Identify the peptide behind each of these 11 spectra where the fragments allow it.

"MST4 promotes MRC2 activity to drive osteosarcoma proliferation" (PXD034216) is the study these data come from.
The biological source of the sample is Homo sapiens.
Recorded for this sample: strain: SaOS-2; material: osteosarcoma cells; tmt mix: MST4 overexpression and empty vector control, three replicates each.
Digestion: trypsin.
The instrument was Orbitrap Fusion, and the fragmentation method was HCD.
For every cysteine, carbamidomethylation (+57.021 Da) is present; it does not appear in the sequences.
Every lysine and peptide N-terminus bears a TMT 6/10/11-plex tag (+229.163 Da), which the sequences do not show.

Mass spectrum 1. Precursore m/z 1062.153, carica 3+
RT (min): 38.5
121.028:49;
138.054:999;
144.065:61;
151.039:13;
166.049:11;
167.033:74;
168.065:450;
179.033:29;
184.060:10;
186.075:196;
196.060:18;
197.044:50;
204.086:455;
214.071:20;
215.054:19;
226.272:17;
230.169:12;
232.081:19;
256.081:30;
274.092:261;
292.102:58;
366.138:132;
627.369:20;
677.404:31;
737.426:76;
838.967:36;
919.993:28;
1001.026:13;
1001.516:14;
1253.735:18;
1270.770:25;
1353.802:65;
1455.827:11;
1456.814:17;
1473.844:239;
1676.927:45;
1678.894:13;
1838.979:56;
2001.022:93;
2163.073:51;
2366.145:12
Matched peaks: -
Top candidate: not identified

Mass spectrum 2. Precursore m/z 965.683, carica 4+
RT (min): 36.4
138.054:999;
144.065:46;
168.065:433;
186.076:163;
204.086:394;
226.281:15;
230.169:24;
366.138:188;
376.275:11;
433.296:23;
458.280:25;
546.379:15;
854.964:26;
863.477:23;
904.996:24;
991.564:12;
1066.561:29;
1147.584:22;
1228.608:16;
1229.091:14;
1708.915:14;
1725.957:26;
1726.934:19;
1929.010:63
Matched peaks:
m/z 376.275: y1
m/z 433.296: y2
m/z 546.379: y3
m/z 991.564: y7
m/z 458.280: b2
m/z 138.054: HexNAc fragment
m/z 144.065: HexNAc fragment
m/z 168.065: HexNAc-2H2O
m/z 186.076: HexNAc-H2O
m/z 204.086: HexNAc
m/z 366.138: HexHexNAc
m/z 863.477: Y0++
m/z 1066.561: Y2++
m/z 1147.584: Y3++
m/z 1228.608: Y4++
m/z 1929.010: Y1
m/z 230.169: intact tag
Top candidate: LDNYSTQELGK with an N-glycan of about 2134 Da, composition not settled
Probability correct: 90%

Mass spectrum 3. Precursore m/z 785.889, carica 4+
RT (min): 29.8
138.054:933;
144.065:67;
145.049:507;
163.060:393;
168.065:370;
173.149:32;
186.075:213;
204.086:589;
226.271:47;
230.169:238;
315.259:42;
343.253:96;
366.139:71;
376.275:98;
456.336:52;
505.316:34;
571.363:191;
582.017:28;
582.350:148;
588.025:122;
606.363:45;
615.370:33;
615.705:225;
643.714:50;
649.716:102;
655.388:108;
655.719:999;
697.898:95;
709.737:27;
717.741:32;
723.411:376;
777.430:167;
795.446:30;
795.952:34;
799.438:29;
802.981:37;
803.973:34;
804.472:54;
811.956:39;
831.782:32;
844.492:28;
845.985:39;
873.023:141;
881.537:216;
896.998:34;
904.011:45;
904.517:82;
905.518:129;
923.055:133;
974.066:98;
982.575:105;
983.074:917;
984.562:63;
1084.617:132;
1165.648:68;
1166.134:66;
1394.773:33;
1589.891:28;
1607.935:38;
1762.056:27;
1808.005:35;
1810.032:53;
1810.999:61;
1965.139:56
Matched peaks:
m/z 376.275: y1
m/z 505.316: y2
m/z 606.363: y3
m/z 343.253: b1
m/z 456.336: b2
m/z 571.363: b3
m/z 315.259: a1
m/z 138.054: HexNAc fragment
m/z 144.065: HexNAc fragment
m/z 168.065: HexNAc-2H2O
m/z 186.075: HexNAc-H2O
m/z 204.086: HexNAc
m/z 366.139: HexHexNAc
m/z 588.025: Y0+++
m/z 655.719: Y1+++
m/z 723.411: Y2+++
m/z 777.430: Y3+++
m/z 881.537: Y0++
m/z 983.074: Y1++
m/z 1084.617: Y2++
m/z 1165.648: Y3++
m/z 1762.056: Y0
m/z 1965.139: Y1
m/z 230.169: intact tag
Top candidate: LIDNN(+1378.48)KTEK
Probability correct: 90%
Molecular formula: C121[13C]12H225N18[15N]3O63; Share of listed intensity explained: 65%; Residues the ladder does not order: N4-K6

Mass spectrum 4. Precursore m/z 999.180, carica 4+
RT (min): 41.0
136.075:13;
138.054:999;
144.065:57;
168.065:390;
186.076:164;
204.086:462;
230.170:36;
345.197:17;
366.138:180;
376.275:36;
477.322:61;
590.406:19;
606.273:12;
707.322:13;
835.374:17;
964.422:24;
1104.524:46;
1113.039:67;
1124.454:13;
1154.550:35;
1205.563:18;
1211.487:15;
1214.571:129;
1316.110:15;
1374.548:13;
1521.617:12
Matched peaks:
m/z 376.275: y1
m/z 477.322: y2
m/z 590.406: y3
m/z 345.197: b1
m/z 606.273: b3
m/z 707.322: b4
m/z 835.374: b5
m/z 964.422: b6
m/z 1124.454: b7
m/z 1211.487: b8
m/z 1374.548: b9
m/z 1521.617: b10
m/z 138.054: HexNAc fragment
m/z 144.065: HexNAc fragment
m/z 168.065: HexNAc-2H2O
m/z 186.076: HexNAc-H2O
m/z 204.086: HexNAc
m/z 366.138: HexHexNAc
m/z 1113.039: Y0++
m/z 1214.571: Y1++
m/z 1316.110: Y2++
m/z 136.075: imm. Y
m/z 230.170: intact tag
Top candidate: DTCTQECSYFNITK plus an N-glycan near 1769 Da; its composition is open
Probability correct: 90%

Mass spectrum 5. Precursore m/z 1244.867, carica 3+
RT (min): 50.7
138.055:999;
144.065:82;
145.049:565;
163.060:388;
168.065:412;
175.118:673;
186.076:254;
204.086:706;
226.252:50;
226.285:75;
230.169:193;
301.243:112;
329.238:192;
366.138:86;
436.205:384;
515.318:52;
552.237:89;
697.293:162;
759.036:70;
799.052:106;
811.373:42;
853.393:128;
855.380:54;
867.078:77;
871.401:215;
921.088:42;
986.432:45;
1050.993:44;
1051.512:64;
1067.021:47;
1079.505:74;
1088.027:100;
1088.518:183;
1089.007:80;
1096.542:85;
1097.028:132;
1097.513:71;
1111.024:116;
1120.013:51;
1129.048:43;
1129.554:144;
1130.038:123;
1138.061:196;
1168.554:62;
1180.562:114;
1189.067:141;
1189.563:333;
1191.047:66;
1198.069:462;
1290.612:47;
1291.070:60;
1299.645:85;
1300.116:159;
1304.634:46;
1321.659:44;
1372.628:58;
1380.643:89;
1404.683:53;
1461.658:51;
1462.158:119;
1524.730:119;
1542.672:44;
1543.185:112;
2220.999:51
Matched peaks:
m/z 175.118: y1
m/z 552.237: y4
m/z 871.401: y6
m/z 436.205: y6++
m/z 986.432: y7
m/z 329.238: b1
m/z 515.318: b2
m/z 1321.659: b9
m/z 853.393: y6-H2O
m/z 1304.634: b9-NH3
m/z 301.243: a1
m/z 138.055: HexNAc fragment
m/z 144.065: HexNAc fragment
m/z 168.065: HexNAc-2H2O
m/z 186.076: HexNAc-H2O
m/z 204.086: HexNAc
m/z 366.138: HexHexNAc
m/z 799.052: Y1+++
m/z 1096.542: Y0++
m/z 1198.069: Y1++
m/z 1380.643: Y3++
m/z 1461.658: Y4++
m/z 230.169: intact tag
m/z 1462.158: Y4++ 13C
Top candidate: VWN(+1540.53)STFIEDYRDFDR
Probability correct: 90%
Molecular formula: C155[13C]4H239N26[15N]O75; Share of listed intensity explained: 56%; Residues the ladder does not order: N3-E8, Y10-R11, D12-D14

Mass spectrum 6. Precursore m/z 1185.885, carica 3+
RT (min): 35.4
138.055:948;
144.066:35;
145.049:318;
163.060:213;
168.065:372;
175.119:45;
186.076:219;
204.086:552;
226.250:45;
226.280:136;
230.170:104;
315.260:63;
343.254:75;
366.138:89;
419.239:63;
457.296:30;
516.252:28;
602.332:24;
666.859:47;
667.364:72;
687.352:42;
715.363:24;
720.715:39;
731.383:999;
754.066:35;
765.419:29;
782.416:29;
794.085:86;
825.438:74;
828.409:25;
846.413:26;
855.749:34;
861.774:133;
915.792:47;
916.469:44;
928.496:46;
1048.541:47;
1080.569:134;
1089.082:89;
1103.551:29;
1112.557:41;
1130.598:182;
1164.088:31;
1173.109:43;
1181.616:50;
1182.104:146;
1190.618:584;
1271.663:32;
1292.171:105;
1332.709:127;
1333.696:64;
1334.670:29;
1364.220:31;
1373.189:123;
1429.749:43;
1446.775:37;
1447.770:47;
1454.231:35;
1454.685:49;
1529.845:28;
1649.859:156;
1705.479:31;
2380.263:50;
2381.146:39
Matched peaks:
m/z 175.119: y1
m/z 419.239: y3
m/z 731.383: y6
m/z 846.413: y7
m/z 602.332: y8++
m/z 1332.709: y9
m/z 666.859: y9++
m/z 343.254: b1
m/z 457.296: b2
m/z 1446.775: b9
m/z 928.496: b13++
m/z 516.252: y4-NH3
m/z 715.363: y10-H2O++
m/z 1429.749: b9-NH3
m/z 315.260: a1
m/z 138.055: HexNAc fragment
m/z 144.066: HexNAc fragment
m/z 168.065: HexNAc-2H2O
m/z 186.076: HexNAc-H2O
m/z 204.086: HexNAc
m/z 366.138: HexHexNAc
m/z 794.085: Y1+++
m/z 861.774: Y2+++
m/z 915.792: Y3+++
m/z 1089.082: Y0++
m/z 1190.618: Y1++
m/z 1292.171: Y2++
m/z 1373.189: Y3++
m/z 230.170: intact tag
m/z 667.364: y9++ 13C
m/z 1447.770: b9 13C
Top candidate: IN(+1378.48)TTADEKDPTNPFR
Probability correct: 90%
Molecular formula: C141[13C]8H241N25[15N]2O71; Share of listed intensity explained: 70%; Residues the ladder does not order: T3-D6, P10-N12

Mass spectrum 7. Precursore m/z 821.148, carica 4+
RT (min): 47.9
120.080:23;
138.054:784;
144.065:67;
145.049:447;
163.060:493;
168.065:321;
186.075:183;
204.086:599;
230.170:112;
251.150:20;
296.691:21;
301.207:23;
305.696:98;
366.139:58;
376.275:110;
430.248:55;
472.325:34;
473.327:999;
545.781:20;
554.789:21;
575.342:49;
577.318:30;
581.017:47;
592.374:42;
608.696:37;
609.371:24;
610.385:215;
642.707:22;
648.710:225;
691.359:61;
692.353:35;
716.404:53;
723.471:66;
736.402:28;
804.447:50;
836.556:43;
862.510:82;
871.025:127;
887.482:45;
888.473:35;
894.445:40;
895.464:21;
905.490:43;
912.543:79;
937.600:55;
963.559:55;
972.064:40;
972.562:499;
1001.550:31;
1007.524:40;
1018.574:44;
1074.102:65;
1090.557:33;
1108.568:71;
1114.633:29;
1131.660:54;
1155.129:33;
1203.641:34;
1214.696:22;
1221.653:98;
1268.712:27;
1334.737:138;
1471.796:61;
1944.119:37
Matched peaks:
m/z 376.275: y1
m/z 473.327: y2
m/z 610.385: y3
m/z 305.696: y3++
m/z 723.471: y4
m/z 836.556: y5
m/z 937.600: y6
m/z 301.207: b1
m/z 430.248: b2
m/z 577.318: b3
m/z 691.359: b4
m/z 804.447: b5
m/z 905.490: b6
m/z 1018.574: b7
m/z 1131.660: b8
m/z 1268.712: b9
m/z 592.374: y3-H2O
m/z 887.482: b6-H2O
m/z 1001.550: b7-NH3
m/z 1114.633: b8-NH3
m/z 138.054: HexNAc fragment
m/z 144.065: HexNAc fragment
m/z 168.065: HexNAc-2H2O
m/z 186.075: HexNAc-H2O
m/z 204.086: HexNAc
m/z 366.139: HexHexNAc
m/z 581.017: Y0+++
m/z 648.710: Y1+++
m/z 716.404: Y2+++
m/z 871.025: Y0++
m/z 972.562: Y1++
m/z 1074.102: Y2++
m/z 1155.129: Y3++
m/z 1944.119: Y1
m/z 251.150: IH internal
m/z 120.080: imm. F
m/z 230.170: intact tag
Top candidate: AEFN(+1540.53)ITLIHPK
Probability correct: 90%
Molecular formula: C134[13C]8H231N19[15N]2O65; Share of listed intensity explained: 72%; Residues the ladder does not order: none

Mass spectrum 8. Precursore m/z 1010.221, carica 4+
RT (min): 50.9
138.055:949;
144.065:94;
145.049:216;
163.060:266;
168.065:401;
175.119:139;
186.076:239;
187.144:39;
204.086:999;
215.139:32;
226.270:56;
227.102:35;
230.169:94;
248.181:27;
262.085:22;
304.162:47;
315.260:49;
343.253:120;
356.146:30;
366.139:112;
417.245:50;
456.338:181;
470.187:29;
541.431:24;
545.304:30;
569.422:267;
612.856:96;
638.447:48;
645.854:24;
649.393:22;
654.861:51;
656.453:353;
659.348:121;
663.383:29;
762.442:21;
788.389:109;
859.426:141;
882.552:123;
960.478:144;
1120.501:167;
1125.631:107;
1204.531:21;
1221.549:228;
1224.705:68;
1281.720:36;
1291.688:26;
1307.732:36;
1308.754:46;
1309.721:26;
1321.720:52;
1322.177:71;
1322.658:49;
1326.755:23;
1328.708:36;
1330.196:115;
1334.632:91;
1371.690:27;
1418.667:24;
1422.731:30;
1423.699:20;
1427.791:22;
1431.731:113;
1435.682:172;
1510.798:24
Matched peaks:
m/z 175.119: y1
m/z 304.162: y2
m/z 417.245: y3
m/z 545.304: y4
m/z 659.348: y5
m/z 788.389: y6
m/z 859.426: y7
m/z 960.478: y8
m/z 1120.501: y9
m/z 1221.549: y10
m/z 1334.632: y11
m/z 1435.682: y12
m/z 343.253: b1
m/z 456.338: b2
m/z 569.422: b3
m/z 656.453: b4
m/z 882.552: b6
m/z 1125.631: b8
m/z 1224.705: b9
m/z 1204.531: y10-NH3
m/z 1418.667: y12-NH3
m/z 638.447: b4-H2O
m/z 1307.732: b10-H2O
m/z 315.260: a1
m/z 541.431: a3
m/z 138.055: HexNAc fragment
m/z 144.065: HexNAc fragment
m/z 168.065: HexNAc-2H2O
m/z 186.076: HexNAc-H2O
m/z 204.086: HexNAc
m/z 366.139: HexHexNAc
m/z 1330.196: Y0++
m/z 1431.731: Y1++
m/z 187.144: TL-CO internal
m/z 215.139: TL internal
m/z 227.102: PE internal
m/z 262.085: TC internal
m/z 356.146: PEE internal
m/z 470.187: PEEN internal
m/z 230.169: intact tag
Top candidate: IIISPEEN(+1378.48)VTLTCTAENQLER
Probability correct: 90%
Molecular formula: C162[13C]4H278N31[15N]O80S; Share of listed intensity explained: 83%; Residues the ladder does not order: P5-E6, E7-N8

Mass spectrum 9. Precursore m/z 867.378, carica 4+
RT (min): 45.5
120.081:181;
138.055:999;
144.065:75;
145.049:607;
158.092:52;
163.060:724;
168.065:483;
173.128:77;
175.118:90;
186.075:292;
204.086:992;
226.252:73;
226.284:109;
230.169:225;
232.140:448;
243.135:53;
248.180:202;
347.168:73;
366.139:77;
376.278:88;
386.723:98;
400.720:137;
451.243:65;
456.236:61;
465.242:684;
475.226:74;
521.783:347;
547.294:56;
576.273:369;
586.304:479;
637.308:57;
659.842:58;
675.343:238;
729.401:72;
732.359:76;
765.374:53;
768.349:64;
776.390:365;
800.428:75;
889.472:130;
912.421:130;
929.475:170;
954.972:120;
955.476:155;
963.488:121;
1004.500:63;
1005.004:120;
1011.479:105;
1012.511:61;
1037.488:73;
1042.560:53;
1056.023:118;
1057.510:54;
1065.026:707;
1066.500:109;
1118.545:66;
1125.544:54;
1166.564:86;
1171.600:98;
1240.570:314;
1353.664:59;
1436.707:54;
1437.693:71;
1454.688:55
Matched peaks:
m/z 175.118: y1
m/z 232.140: y2
m/z 347.168: y3
m/z 475.226: y4
m/z 576.273: y5
m/z 675.343: y6
m/z 776.390: y7
m/z 889.472: y8
m/z 1004.500: y9
m/z 1118.545: y10
m/z 1037.488: b7
m/z 158.092: y1-NH3
m/z 138.055: HexNAc fragment
m/z 144.065: HexNAc fragment
m/z 168.065: HexNAc-2H2O
m/z 186.075: HexNAc-H2O
m/z 204.086: HexNAc
m/z 366.139: HexHexNAc
m/z 963.488: Y0++
m/z 1065.026: Y1++
m/z 1166.564: Y2++
m/z 120.081: imm. F
m/z 230.169: intact tag
Top candidate: N(+1540.53)MSFVNDLTVTQDGR
Probability correct: 90%
Molecular formula: C136[13C]4H229N24[15N]O73S; Share of listed intensity explained: 50%; Residues the ladder does not order: N1-V5

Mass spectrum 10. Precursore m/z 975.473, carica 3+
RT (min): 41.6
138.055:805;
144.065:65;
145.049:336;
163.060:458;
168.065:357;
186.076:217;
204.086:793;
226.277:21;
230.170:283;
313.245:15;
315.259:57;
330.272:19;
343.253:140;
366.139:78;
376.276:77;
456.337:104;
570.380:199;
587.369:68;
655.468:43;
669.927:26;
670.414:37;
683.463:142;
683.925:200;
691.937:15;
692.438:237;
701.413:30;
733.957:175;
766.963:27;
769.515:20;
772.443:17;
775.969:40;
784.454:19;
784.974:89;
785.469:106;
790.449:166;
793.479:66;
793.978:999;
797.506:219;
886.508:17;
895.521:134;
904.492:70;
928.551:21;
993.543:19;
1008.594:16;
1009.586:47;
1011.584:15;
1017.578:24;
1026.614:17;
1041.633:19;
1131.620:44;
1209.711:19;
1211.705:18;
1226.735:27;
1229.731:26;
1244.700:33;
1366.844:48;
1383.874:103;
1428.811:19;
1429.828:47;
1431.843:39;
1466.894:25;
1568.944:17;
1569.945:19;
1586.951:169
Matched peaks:
m/z 376.276: y1
m/z 587.369: y3
m/z 701.413: y4
m/z 343.253: b1
m/z 456.337: b2
m/z 570.380: b3
m/z 683.463: b4
m/z 797.506: b5
m/z 1008.594: b7
m/z 315.259: a1
m/z 655.468: a4
m/z 769.515: a5
m/z 138.055: HexNAc fragment
m/z 144.065: HexNAc fragment
m/z 168.065: HexNAc-2H2O
m/z 186.076: HexNAc-H2O
m/z 204.086: HexNAc
m/z 366.139: HexHexNAc
m/z 692.438: Y0++
m/z 793.978: Y1++
m/z 895.521: Y2++
m/z 1383.874: Y0
m/z 1586.951: Y1
m/z 230.170: intact tag
Top candidate: LLNINPN(+1540.53)K
Probability correct: 90%
Molecular formula: C115[13C]8H208N16[15N]2O61; Share of listed intensity explained: 69%; Residues the ladder does not order: P6-N7

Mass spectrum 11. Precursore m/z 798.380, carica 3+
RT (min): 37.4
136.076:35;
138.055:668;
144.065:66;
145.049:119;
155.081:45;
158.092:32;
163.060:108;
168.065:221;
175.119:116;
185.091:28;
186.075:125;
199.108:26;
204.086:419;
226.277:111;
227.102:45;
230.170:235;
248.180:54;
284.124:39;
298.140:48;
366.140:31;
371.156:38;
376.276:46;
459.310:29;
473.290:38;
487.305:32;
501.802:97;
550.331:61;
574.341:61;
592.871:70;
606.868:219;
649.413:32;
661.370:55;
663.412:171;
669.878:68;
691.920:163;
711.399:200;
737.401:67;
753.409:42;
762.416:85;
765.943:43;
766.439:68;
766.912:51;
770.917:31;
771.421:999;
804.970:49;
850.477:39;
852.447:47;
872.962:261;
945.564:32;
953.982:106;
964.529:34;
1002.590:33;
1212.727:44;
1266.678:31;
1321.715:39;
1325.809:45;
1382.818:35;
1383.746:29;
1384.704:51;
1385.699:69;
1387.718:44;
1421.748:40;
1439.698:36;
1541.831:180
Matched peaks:
m/z 175.119: y1
m/z 852.447: y7
m/z 487.305: b3
m/z 574.341: b4
m/z 737.401: b5
m/z 850.477: b6
m/z 964.529: b7
m/z 158.092: y1-NH3
m/z 459.310: a3
m/z 138.055: HexNAc fragment
m/z 144.065: HexNAc fragment
m/z 168.065: HexNAc-2H2O
m/z 186.075: HexNAc-H2O
m/z 204.086: HexNAc
m/z 366.140: HexHexNAc
m/z 669.878: Y0++
m/z 771.421: Y1++
m/z 872.962: Y2++
m/z 953.982: Y3++
m/z 1541.831: Y1
m/z 136.076: imm. Y
m/z 230.170: intact tag
Top candidate: GSLSYLN(+1054.37)VTR
Probability correct: 90%
Molecular formula: C96[13C]4H166N17[15N]O48; Share of listed intensity explained: 59%; Residues the ladder does not order: G1-L3, V8-T9